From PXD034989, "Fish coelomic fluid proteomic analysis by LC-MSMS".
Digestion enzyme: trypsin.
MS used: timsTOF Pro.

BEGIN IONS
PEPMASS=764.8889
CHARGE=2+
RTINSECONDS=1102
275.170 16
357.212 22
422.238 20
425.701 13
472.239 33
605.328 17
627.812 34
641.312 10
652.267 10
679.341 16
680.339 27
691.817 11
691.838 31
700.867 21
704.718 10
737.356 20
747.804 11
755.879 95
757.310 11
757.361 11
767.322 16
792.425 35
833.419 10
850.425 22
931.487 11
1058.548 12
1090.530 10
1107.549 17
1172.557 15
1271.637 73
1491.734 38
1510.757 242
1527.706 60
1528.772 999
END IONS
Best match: EKVDQHLQEFQK [firm, 99%]
Modified residues: none; Backbone bonds with an ion: 8 of 11; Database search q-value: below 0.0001; Observed mass: 1527.763 Da; Residues the ladder does not order: E1-K2, Q5-H6, Q8-E9
Explained peaks: y2 = 275.170, b3 = 357.212, y3 = 422.238, b4 = 472.239, b10²⁺ = 627.812, y5 = 679.341, b11²⁺ = 691.838, b6 = 737.356, p-H2O²⁺ = 755.879, y6 = 792.425, b7-NH3 = 833.419, b9 = 1107.549, y9 = 1172.557, y10 = 1271.637, p = 1528.772